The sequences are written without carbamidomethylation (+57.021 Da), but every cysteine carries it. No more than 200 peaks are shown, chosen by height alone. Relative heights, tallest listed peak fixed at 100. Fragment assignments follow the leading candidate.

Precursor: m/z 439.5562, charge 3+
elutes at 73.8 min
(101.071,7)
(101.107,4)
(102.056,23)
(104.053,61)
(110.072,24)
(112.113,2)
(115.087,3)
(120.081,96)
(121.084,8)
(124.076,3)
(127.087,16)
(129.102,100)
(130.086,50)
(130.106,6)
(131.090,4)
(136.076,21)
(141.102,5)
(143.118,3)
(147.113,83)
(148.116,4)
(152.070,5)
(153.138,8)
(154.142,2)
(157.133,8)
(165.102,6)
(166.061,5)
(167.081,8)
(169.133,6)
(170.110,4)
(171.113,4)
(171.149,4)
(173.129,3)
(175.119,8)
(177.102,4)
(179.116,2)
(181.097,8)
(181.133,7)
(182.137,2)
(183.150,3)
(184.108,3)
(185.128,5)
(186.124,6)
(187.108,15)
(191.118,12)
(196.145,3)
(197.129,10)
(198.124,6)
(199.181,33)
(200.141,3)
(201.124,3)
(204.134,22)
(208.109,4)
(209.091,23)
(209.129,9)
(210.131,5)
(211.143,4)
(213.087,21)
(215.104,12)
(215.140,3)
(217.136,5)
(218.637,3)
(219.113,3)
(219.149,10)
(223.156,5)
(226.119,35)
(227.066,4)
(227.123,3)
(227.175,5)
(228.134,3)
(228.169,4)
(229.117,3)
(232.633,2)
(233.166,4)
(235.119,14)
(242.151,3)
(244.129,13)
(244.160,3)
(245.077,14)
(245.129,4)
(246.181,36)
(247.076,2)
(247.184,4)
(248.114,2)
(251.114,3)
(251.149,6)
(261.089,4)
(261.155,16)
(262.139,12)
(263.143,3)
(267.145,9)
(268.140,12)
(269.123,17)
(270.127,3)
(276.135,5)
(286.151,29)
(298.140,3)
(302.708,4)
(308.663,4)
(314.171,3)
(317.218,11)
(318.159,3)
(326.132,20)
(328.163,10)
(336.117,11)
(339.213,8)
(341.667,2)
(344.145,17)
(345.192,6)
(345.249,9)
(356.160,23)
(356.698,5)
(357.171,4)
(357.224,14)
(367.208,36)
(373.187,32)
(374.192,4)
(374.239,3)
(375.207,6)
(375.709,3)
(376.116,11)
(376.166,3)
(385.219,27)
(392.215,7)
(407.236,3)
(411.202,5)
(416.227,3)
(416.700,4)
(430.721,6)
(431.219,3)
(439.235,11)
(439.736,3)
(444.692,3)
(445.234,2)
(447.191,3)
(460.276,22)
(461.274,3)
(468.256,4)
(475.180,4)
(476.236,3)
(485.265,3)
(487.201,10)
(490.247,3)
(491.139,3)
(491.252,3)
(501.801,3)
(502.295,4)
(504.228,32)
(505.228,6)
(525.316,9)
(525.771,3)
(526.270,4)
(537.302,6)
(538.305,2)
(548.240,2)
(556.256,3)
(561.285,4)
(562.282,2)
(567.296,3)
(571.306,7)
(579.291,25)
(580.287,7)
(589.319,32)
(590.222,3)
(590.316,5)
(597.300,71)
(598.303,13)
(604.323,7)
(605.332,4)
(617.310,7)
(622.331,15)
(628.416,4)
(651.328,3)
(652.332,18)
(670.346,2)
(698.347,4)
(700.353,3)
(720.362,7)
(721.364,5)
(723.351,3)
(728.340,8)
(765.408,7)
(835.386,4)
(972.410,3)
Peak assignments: 101.107 immonium K, 102.056 a1, 104.053 immonium M, 129.102 y1-H2O, 130.086 y1-NH3, 130.106 y1-H2O isotope, 131.090 y1-NH3 isotope, 147.113 y1, 148.116 y1 isotope, 173.129 y3^2+, 184.108 b3-H2O^2+, 228.169 y2-H2O, 232.633 b4-H2O^2+, 246.181 y2, 247.184 y2 isotope, 268.140 b2-H2O, 269.123 b2-NH3, 270.127 b2-NH3 isotope, 286.151 b2, 314.171 internal-DVV, 326.132 internal-EDV-H2O, 344.145 internal-EDV, 345.249 y3, 356.160 b6-NH3^2+, 357.224 a3, 367.208 b3-H2O, 376.116 internal-DME, 385.219 b3, 460.276 y4, 468.256 internal-RVPD, 571.306 y5-H2O, 579.291 b5-H2O, 589.319 y5, 597.300 b5, 598.303 b5 isotope, 720.362 y6, 721.364 y6 isotope, 728.340 b6, 835.386 y7, 972.410 b8
Proposed peptide: ERVPDMEDVVK, probability 0.99
Mods: none | Monoisotopic mass: 1315.6442 Da | Explained intensity: 43% | Order not fixed by the main ion series: E1-R2

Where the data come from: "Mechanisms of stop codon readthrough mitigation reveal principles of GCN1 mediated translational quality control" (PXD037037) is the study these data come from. Organisms in this study: Caenorhabditis elegans and Homo sapiens. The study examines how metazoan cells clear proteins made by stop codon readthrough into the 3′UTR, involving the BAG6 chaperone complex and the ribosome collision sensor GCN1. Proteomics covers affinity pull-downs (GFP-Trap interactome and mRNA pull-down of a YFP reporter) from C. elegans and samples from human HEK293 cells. The protease here was trypsin. Measured on Q Exactive HF (HCD).